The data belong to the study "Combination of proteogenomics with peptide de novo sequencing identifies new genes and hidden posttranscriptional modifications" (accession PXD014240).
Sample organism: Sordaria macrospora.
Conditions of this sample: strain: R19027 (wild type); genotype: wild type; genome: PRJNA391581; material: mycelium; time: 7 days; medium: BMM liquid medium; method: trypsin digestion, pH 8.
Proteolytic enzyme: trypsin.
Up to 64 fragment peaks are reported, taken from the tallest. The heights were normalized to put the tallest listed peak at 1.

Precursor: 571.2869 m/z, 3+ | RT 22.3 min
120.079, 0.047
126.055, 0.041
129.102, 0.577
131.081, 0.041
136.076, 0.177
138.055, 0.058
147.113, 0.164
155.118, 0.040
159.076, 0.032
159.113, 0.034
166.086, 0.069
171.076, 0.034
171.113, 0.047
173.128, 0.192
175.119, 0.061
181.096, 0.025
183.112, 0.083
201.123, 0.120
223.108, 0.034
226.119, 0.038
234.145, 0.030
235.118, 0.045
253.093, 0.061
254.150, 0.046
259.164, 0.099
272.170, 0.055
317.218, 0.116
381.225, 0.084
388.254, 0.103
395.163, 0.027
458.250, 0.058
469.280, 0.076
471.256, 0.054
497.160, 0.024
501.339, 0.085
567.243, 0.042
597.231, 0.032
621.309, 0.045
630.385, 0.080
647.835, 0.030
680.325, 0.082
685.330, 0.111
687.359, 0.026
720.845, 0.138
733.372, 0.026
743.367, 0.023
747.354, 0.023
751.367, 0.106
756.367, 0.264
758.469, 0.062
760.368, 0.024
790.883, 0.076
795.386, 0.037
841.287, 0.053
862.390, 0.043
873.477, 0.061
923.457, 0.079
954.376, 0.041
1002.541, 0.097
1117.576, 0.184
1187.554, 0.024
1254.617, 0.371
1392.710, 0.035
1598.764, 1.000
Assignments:
y1-H2O	129.102
internal-SA-CO	131.081
y1	147.113
internal-SA	159.076
y3 2+	159.113
internal-GL	171.113
a2	173.128
b2-H2O	183.112
b2	201.123
internal-DH	253.093
b3-H2O	254.150
y3	317.218
y4	388.254
internal-AADH	395.163
internal-DHDE	497.160
y5	501.339
y6	630.385
y12 2+	685.330
y13 2+	720.845
y14-H2O 2+	747.354
y14 2+	756.367
y7	758.469
y15-H2O 2+	790.883
b9	954.376
y9	1002.541
y10	1117.576
y11	1254.617
y15	1598.764
Best match: LSAADHDEDKEIAGLK (high, 99%)
PTMs: none
Calculated monoisotopic mass: 1710.8424 Da
Mass error: -2.1 ppm
Backbone bonds with an ion: 13 of 15
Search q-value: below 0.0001
Protein: Uncharacterized protein (SMACR_12071, A0A8S8ZY69)
Residues: 1183-1198
Neutral mass: 1710.839 Da